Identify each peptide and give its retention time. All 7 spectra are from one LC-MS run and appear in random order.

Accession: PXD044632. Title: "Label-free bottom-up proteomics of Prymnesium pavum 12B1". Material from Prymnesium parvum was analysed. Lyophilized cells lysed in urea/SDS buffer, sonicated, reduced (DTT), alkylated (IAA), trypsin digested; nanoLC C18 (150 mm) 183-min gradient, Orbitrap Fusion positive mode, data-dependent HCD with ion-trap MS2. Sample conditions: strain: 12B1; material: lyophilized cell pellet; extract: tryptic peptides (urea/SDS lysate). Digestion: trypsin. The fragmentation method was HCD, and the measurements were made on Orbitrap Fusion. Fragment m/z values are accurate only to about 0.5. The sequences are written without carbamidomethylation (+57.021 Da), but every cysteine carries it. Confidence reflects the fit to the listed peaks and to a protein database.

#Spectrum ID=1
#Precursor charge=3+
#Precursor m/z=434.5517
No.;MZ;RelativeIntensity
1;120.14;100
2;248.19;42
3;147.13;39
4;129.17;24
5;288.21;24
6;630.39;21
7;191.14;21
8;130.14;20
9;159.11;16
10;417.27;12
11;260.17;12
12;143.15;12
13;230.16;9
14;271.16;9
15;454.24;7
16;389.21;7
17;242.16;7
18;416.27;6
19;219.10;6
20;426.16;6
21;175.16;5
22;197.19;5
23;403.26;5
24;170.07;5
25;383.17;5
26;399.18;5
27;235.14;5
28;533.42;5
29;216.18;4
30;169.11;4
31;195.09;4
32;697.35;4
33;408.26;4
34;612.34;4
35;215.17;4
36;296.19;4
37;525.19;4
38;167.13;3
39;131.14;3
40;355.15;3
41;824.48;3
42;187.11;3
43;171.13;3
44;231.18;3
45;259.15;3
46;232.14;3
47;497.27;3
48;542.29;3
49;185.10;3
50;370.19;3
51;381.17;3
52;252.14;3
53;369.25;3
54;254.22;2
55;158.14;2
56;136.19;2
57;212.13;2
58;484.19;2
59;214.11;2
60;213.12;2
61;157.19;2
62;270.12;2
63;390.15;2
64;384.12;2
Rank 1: FAGTTGHPVGETK 0.99
Assignments: imm F at 120.14, y1-H2O at 129.17, y1 at 147.13, a2 at 191.14, b2 at 219.10, y2-H2O at 230.16, y2 at 248.19, y4-H2O at 416.27, y4-NH3 at 417.27, y6 at 630.39, y8 at 824.48
RT (min): 19.7

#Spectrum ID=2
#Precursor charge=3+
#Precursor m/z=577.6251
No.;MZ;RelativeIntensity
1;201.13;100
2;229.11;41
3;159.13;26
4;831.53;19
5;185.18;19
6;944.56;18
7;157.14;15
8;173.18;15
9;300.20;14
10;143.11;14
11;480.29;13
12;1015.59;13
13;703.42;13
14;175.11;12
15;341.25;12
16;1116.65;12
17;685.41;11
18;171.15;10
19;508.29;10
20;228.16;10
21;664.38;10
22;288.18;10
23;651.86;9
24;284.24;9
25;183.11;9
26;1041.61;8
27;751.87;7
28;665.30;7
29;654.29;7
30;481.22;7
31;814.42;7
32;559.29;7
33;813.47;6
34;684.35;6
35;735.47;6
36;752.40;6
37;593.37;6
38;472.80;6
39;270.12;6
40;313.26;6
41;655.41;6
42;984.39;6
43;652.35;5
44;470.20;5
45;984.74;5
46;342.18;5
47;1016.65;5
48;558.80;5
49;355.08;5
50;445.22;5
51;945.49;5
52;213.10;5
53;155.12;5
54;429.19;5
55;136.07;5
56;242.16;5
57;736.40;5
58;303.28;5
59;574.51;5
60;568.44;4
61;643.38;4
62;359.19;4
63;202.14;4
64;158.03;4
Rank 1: DLAEWTALQEEAAKR 0.99
Assignments: y1-H2O at 157.14, imm W at 159.13, y1 at 175.11, a2 at 201.13, b2 at 229.11, b3 at 300.20, y2 at 303.28, b4 at 429.19, y8^2 at 472.80, y9^2 at 508.29, y10^2 at 558.80, y5 at 574.51, y11^2 at 651.86, y6-H2O at 685.41, y6 at 703.42, y13^2 at 751.87, y7-H2O at 813.47, y7-NH3 at 814.42, y7 at 831.53, y8 at 944.56, y8 13C at 945.49, y9 at 1015.59, y9 13C at 1016.65, y10 at 1116.65
RT (min): 87.5

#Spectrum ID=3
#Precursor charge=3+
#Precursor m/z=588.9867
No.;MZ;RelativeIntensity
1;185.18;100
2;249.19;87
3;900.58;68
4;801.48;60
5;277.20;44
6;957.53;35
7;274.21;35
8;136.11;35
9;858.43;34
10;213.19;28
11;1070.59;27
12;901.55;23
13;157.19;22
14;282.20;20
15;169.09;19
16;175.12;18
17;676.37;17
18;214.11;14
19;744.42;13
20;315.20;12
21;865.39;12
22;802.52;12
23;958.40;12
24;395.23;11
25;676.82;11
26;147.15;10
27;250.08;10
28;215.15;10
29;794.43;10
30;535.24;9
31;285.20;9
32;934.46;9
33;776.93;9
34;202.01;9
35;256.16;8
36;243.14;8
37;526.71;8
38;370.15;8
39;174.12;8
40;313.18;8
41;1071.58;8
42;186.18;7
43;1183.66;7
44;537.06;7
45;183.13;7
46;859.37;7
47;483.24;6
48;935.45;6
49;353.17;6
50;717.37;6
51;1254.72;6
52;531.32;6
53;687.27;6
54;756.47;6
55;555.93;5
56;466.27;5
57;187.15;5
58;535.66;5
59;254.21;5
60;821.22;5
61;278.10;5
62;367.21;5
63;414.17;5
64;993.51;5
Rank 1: LVNSPAIIVGHESSSVR 0.99
Assignments: y1-H2O at 157.19, y1 at 175.12, a2 at 185.18, b2 at 213.19, y2-H2O or b5^2 at 256.16, y2 at 274.21, b4 at 414.17, y5 at 535.24, y13^2 at 676.37, y15^2 at 776.93, y7 at 801.48, y7 13C at 802.52, y8 at 858.43, y8 13C at 859.37, y9 at 957.53, y9 13C at 958.40, y10 at 1070.59, y10 13C at 1071.58, y11 at 1183.66, y12 at 1254.72
RT (min): 60.7

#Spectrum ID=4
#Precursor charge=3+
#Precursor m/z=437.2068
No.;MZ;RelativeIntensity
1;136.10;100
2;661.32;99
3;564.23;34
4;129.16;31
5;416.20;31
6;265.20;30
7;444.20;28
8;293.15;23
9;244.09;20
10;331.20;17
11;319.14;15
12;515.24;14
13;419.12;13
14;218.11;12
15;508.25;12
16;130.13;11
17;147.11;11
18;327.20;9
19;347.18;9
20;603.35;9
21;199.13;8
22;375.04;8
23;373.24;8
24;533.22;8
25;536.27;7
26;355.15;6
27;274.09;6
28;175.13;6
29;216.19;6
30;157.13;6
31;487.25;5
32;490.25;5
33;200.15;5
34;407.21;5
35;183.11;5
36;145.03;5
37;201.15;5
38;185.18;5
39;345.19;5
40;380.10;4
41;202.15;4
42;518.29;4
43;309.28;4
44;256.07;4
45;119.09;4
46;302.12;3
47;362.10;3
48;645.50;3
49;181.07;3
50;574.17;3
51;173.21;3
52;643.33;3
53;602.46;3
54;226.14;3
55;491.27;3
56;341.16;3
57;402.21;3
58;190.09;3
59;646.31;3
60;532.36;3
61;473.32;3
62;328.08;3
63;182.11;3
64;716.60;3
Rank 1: ASDFSEADRGVR 0.95
Assignments: y1 at 175.13, y4^2 at 244.09, b6^2 at 319.14, y3 at 331.20, y4 at 487.25, b5 at 508.25, y5 at 602.46
RT (min): 70.4

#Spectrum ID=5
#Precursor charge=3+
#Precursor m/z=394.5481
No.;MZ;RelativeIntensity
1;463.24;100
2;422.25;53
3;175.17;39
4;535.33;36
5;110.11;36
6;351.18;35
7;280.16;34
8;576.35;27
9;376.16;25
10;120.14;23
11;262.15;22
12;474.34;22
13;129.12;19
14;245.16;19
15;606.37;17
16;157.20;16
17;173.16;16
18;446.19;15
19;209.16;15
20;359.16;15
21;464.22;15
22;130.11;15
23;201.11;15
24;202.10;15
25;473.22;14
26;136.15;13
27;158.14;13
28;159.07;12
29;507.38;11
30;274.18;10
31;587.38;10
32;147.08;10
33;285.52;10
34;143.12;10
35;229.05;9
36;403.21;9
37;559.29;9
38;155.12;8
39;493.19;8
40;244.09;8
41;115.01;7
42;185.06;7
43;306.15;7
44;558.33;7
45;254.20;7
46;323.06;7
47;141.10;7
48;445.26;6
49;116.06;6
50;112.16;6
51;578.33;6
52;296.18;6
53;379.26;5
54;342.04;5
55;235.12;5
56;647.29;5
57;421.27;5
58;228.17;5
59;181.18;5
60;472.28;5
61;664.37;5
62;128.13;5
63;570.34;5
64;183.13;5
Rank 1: AAHAALALSNSR 0.99
Assignments: imm H at 110.11, a2 at 115.01, b2 at 143.12, y1 at 175.17, y2-NH3 at 245.16, y2 at 262.15, b3 at 280.16, b4 at 351.18, y3-NH3 at 359.16, y3 at 376.16, b5 at 422.25, y4-H2O at 445.26, y4-NH3 at 446.19, y4 at 463.24, y4 13C at 464.22, b6 at 535.33, y5-H2O at 558.33, y5-NH3 at 559.29, y5 at 576.35, b7 at 606.37, y6 at 647.29
RT (min): 25.2

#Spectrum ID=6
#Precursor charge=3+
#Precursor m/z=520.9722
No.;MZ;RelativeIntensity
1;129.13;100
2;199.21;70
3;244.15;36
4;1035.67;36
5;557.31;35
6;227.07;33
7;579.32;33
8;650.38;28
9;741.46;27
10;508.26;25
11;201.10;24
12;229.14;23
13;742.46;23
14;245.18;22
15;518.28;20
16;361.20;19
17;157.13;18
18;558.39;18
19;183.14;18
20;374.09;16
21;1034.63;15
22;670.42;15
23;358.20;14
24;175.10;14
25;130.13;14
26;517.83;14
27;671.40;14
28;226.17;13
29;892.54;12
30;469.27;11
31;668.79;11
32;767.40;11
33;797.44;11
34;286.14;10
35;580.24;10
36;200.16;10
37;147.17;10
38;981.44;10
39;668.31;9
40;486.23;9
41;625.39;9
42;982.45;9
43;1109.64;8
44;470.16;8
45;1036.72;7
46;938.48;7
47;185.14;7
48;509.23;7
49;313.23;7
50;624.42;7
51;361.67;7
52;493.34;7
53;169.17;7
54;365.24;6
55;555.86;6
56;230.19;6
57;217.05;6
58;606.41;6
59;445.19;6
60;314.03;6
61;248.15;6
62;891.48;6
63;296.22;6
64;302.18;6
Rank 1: LDGLKPPVALAQNPK 0.99
Assignments: y1-H2O at 129.13, y1 at 147.17, a2 at 201.10, y2-H2O at 226.17, b2 at 229.14, y2 at 244.15, b3 at 286.14, y3 at 358.20, b7^2 at 361.20, y9^2 or y4-NH3 at 469.27, y4 at 486.23, y10^2 at 518.28, y5 at 557.31, b6-H2O at 606.41, b6 at 624.42, b13-H2O^2 at 650.38, y6 at 670.42, y7 at 741.46, b9 at 891.48, y10 at 1034.63
RT (min): 66.6

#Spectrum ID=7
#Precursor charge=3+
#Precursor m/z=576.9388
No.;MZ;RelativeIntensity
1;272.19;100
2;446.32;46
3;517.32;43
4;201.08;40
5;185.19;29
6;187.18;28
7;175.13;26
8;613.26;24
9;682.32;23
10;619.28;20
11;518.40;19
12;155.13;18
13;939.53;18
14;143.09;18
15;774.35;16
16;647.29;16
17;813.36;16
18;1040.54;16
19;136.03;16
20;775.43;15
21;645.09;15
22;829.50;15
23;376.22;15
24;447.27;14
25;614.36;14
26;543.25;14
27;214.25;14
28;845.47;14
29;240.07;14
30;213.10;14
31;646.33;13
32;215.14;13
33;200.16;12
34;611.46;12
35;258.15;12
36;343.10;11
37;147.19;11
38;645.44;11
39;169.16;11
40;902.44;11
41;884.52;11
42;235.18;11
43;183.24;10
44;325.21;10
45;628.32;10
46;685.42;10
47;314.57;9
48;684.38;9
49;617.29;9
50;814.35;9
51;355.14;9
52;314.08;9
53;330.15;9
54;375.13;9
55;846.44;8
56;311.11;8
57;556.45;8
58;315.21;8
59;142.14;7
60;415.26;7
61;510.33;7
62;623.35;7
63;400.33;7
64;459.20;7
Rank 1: AAAEQAAAEAAEQAAAER 0.99
Assignments: b2 at 143.09, y1 at 175.13, b3 at 214.25, b4 at 343.10, y3 at 375.13, y4 at 446.32, y4 13C at 447.27, y9^2 at 459.20, y5 at 517.32, y5 13C at 518.40, b12^2 at 543.25, b7 at 613.26, y6-NH3 at 628.32, y6 at 645.44, b8 at 684.38, y7 at 774.35, b9 at 813.36, b9 13C at 814.35, y17^2 at 829.50, y8 at 845.47, y8 13C at 846.44, b10 at 884.52
RT (min): 74.8